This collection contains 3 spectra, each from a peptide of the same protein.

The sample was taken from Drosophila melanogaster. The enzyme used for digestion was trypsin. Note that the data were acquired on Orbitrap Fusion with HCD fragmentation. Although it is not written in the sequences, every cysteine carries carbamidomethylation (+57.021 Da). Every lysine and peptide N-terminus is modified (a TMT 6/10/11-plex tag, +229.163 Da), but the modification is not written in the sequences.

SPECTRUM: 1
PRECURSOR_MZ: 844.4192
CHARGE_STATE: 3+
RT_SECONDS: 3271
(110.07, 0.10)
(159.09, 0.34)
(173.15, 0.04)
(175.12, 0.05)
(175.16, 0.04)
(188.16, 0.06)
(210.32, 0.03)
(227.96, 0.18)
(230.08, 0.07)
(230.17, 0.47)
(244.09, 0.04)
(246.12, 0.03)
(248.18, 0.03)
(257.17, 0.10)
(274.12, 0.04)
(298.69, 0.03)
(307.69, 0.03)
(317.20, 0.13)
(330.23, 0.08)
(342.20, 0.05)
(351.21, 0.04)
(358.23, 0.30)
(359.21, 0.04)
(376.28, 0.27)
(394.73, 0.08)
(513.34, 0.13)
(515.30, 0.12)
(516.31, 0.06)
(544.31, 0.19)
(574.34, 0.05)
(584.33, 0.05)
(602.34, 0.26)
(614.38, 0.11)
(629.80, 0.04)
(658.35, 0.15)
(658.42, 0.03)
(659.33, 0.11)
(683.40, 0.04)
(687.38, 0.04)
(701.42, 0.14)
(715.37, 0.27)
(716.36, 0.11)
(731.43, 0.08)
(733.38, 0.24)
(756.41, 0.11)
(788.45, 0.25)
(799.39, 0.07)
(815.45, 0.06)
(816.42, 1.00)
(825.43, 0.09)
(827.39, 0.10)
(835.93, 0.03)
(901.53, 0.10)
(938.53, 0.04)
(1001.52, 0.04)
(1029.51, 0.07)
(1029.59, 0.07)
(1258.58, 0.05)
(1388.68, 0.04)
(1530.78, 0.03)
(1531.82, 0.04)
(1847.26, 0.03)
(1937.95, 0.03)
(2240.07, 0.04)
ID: SPTSPGSWNDEDGALSSTHK (prob. 0.99)
Fragment assignments: {"376.28": "y_1", "513.34": "y_2", "257.17": "y_2++", "614.38": "y_3", "307.69": "y_3++", "701.42": "y_4", "351.21": "y_4++", "788.45": "y_5", "394.73": "y_5++", "901.53": "y_6", "1029.59": "y_8", "1388.68": "y_11", "317.20": "b_1", "515.30": "b_3", "602.34": "b_4", "756.41": "b_6", "1029.51": "b_8", "1258.58": "b_10", "298.69": "y_3-H2O++", "683.40": "y_4-H2O", "342.20": "y_4-H2O++", "584.33": "b_4-H2O", "825.43": "b_7-H2O", "574.34": "a_4", "1001.52": "a_8", "244.09": "internal DGA", "110.07": "immonium H", "159.09": "immonium W", "230.17": "tag ion"}

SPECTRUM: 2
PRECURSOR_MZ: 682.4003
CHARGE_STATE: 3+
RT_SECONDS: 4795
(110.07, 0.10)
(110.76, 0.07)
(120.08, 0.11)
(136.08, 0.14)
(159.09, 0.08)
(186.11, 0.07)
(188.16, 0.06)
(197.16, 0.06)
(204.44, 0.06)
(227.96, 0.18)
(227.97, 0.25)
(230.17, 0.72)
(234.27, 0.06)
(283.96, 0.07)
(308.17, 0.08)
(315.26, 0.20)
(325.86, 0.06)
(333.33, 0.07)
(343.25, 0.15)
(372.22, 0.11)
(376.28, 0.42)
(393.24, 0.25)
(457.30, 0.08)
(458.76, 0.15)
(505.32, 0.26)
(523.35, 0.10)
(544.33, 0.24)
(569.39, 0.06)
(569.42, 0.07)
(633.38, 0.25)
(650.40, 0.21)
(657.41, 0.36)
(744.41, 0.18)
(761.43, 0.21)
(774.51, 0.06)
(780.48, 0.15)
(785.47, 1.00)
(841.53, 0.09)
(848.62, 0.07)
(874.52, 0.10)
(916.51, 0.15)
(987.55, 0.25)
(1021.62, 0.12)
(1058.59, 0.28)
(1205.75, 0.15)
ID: LNSLQMAALLQQEK (prob. 0.99)
Fragment assignments: {"376.28": "y_1", "505.32": "y_2", "633.38": "y_3", "761.43": "y_4", "874.52": "y_5", "343.25": "b_1", "457.30": "b_2", "544.33": "b_3", "657.41": "b_4", "785.47": "b_5", "916.51": "b_6", "987.55": "b_7", "1058.59": "b_8", "744.41": "y_4-NH3", "372.22": "y_4-H2O++", "315.26": "a_1", "230.17": "tag ion"}

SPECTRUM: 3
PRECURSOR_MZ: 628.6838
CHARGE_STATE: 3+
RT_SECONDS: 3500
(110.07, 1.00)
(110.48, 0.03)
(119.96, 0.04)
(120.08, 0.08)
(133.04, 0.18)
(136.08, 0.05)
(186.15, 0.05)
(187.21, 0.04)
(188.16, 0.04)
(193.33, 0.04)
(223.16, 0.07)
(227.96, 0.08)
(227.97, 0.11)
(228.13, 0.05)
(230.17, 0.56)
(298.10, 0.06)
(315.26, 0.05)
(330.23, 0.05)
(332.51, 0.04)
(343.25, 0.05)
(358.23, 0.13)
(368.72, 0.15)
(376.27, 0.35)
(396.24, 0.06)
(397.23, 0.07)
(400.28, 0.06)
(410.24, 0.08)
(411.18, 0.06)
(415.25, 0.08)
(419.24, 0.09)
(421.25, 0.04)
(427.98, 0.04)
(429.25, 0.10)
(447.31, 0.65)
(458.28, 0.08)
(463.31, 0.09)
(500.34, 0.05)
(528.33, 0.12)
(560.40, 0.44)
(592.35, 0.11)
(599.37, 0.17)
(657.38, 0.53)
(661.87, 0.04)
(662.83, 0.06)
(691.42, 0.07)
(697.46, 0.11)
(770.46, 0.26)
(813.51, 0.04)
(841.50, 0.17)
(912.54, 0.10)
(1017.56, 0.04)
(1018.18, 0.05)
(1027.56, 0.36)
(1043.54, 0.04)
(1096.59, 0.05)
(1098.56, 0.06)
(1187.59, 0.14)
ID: QGLELAADCHLAK (prob. 0.99)
Fragment assignments: {"376.27": "y_1", "447.31": "y_2", "560.40": "y_3", "697.46": "y_4", "429.25": "y_5++", "1043.54": "y_7", "358.23": "b_1", "415.25": "b_2", "528.33": "b_3", "657.38": "b_4", "770.46": "b_5", "841.50": "b_6", "912.54": "b_7", "1027.56": "b_8", "1187.59": "b_9", "662.83": "b_10++", "330.23": "a_1", "500.34": "a_3", "813.51": "a_6", "298.10": "internal CH", "411.18": "internal CHL", "110.07": "immonium H", "133.04": "immonium C(cam)", "230.17": "tag ion"}

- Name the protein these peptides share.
  LD24616p (cno, Q95TT5).